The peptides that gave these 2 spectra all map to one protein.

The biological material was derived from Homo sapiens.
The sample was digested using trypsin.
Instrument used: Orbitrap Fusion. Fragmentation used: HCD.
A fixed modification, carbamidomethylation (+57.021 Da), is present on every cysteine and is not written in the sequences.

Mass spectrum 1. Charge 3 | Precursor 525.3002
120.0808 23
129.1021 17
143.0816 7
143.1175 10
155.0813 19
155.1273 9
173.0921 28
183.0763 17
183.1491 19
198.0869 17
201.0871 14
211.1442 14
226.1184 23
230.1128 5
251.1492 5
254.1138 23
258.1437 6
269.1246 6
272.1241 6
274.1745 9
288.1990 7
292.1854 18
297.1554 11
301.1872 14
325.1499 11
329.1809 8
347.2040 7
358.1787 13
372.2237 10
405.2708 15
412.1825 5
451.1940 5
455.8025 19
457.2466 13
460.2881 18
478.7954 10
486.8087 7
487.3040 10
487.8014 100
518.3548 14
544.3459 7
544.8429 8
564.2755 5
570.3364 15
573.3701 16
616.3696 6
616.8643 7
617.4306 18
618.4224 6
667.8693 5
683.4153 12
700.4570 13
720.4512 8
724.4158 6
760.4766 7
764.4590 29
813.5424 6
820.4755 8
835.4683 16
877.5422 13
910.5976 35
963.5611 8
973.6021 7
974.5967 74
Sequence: EAAASGLPLM[Oxidation]VIIHK[Label:13C(6)15N(2)]
Confidence in the match: 0.99
Labelled peaks: 155.1273 = y1+, 292.1854 = y2+, 405.2708 = y3+, 518.3548 = y4+, 764.4590 = y6+, 877.5422 = y7+, 974.5967 = y8+, 487.8014 = y8++, 544.3459 = y9++, 616.3696 = y11++, 201.0871 = b2+, 272.1241 = b3+, 274.1745 = y2-H2O+, 700.4570 = y6-CH4SO+, 813.5424 = y7-CH4SO+, 910.5976 = y8-CH4SO+, 455.8025 = y8-CH4SO++, 183.0763 = b2-H2O+, 254.1138 = b3-H2O+, 325.1499 = b4-H2O+, 412.1825 = b5-H2O+, 173.0921 = a2+, 143.0816 = internal AA, 183.1491 = internal LP-CO, 211.1442 = internal LP, 230.1128 = internal AAS, 251.1492 = internal IH, 258.1437 = internal SGL, 329.1809 = internal ASGL, 358.1787 = internal PLM[Oxidation], 457.2466 = internal PLM[Oxidation]V, 570.3364 = internal PLM[Oxidation]VI, 683.4153 = internal PLM[Oxidation]VII, 544.8429 = y9++ isotope

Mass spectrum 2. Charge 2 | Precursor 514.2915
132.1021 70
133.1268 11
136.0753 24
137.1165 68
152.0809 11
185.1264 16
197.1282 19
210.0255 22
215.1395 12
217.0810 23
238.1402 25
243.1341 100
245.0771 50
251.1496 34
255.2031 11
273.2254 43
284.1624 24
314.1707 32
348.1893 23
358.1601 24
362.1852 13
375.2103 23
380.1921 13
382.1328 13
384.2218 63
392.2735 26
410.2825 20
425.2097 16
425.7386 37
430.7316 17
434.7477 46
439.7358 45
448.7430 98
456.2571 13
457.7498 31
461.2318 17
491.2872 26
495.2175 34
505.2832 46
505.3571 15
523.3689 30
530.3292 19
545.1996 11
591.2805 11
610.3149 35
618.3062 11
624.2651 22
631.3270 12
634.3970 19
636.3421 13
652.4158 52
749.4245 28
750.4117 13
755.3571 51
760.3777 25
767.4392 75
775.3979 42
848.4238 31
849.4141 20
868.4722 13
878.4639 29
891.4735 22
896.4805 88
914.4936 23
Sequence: K[Label:13C(6)15N(2)]K[Label:13C(6)15N(2)]HLEDEL
Confidence in the match: 0.99
Labelled peaks: 132.1021 = y1+, 618.3062 = y5+, 755.3571 = y6+, 891.4735 = y7+, 273.2254 = b2+, 410.2825 = b3+, 523.3689 = b4+, 652.4158 = b5+, 767.4392 = b6+, 384.2218 = b6++, 896.4805 = b7+, 448.7430 = b7++, 243.1341 = y2-H2O+, 358.1601 = y3-H2O+, 392.2735 = b3-H2O+, 505.3571 = b4-H2O+, 634.3970 = b5-H2O+, 749.4245 = b6-H2O+, 750.4117 = b6-NH3+, 878.4639 = b7-H2O+, 439.7358 = b7-H2O++, 505.2832 = prec-H2O++, 217.0810 = internal ED-CO, 245.0771 = internal ED, 251.1496 = internal HL, 362.1852 = internal HLE-H2O, 380.1921 = internal HLE, 495.2175 = internal HLED

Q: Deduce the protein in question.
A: Thioredoxin domain-containing protein 12 (TXNDC12, O95881).

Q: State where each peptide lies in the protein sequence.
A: EAAASGLPLMVIIHK (49-63), KKHLEDEL (165-172).

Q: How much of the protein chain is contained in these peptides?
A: They cover 13% of the protein, 23 of its 172 residues.